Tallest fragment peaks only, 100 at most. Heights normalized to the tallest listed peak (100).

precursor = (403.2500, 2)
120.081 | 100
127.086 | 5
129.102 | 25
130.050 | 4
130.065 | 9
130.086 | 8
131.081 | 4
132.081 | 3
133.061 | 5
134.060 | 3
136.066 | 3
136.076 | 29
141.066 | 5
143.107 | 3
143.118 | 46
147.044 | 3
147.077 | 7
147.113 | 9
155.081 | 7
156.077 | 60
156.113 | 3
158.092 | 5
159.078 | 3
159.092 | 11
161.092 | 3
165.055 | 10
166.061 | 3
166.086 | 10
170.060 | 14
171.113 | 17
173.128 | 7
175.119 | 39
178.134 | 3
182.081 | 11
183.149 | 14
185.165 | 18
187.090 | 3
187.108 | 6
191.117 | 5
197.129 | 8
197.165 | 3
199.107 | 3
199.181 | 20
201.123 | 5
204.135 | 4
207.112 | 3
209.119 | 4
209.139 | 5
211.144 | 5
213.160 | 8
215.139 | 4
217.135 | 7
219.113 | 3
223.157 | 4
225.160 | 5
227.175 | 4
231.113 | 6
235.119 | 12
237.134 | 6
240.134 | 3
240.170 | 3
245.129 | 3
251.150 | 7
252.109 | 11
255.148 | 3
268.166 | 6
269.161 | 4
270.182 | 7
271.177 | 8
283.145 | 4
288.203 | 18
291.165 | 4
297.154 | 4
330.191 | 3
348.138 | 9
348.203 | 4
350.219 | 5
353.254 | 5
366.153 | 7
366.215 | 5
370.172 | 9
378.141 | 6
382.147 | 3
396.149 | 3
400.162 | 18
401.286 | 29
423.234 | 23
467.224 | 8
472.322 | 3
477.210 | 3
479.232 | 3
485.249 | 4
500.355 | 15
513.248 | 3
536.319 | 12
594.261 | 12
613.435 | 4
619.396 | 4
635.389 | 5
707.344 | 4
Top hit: GLVLGPIH - 0.99
PTMs: none
Precursor mass error: -0.4 ppm
Backbone bonds with an ion: 6 of 7
Protein match: Amino acid transporter heavy chain SLC3A2 (Slc3a2, P10852)
Location: 151-158
Species: Mus musculus
Measured neutral mass: 804.485 Da
Termini: one end was not made by the enzyme
Interpreted peaks: 156.077: y1 +H, 269.161: y2 +I, 366.215: y3 +P, 423.234: y4 +G, 536.319: y5 +L, 635.389: y6 +V, 171.113: b2 +GL, 270.182: b3 +V, 251.150: y2-H2O, 348.203: y3-H2O, 143.118: a2

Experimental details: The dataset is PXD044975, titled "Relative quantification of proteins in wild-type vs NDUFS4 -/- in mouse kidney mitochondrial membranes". The origin of the sample is Mus musculus. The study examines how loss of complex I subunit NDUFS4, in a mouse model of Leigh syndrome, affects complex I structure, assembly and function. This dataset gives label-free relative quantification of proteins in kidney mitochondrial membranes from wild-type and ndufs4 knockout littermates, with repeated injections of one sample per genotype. Sample conditions: material: kidney mitochondrial membranes; genotype: wild type; health: healthy; time: age 4-5 weeks. The proteins were cleaved with trypsin. The measurements used Q Exactive HF as the mass spectrometer and HCD for fragmentation.